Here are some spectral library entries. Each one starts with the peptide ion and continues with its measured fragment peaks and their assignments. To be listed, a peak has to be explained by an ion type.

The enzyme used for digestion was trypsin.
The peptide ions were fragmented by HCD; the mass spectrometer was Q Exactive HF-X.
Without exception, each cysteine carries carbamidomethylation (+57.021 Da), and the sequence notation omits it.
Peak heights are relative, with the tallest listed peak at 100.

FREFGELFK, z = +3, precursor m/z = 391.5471
102.057 17 imm. E
120.083 100 imm. F
129.104 19 y1-H2O
130.088 14 y1-NH3
147.115 28 y1
159.079 3 internal GE-CO
187.074 8 internal GE
204.139 2 y3²⁺
205.100 1 internal FG
215.142 1 internal EL-CO
217.117 2 b3²⁺
233.168 8 internal LF-CO
243.139 2 internal EL
261.162 3 internal LF
276.175 4 y2-H2O
282.149 1 internal GEL-H2O
286.157 1 internal RE
287.154 12 b2-NH3
294.185 30 y2
300.159 5 internal GEL
304.181 11 b2
319.166 1 b5²⁺
405.230 16 a3
407.272 18 y3
415.217 2 b3-H2O
433.226 22 b3
490.250 3 internal REFG
504.280 2 y8-H2O²⁺
513.279 5 y8²⁺
536.316 6 y4
552.302 6 a4
562.291 1 b4-H2O
575.331 5 y5-H2O
580.295 6 b4
593.337 14 y5
609.321 3 a5
637.318 17 b5
738.370 4 a6
748.358 2 b6-H2O
766.362 10 b6
879.452 2 b7
How sure: high, 99%

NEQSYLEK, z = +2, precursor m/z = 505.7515
101.073 19 imm. Q
102.057 25 imm. E
129.104 51 y1-H2O
130.088 36 y1-NH3
136.078 24 imm. Y
147.115 71 y1
216.101 78 a2
226.085 33 b2-H2O
227.069 31 b2-NH3
244.096 100 b2
258.148 49 y2-H2O
276.160 64 y2
355.129 17 b3-NH3
389.245 25 y3
442.164 10 b4-NH3
552.311 14 y4
639.344 45 y5
749.395 10 y6-H2O
750.379 27 y6-NH3
767.404 31 y6
896.456 8 y7
How sure: high, 99%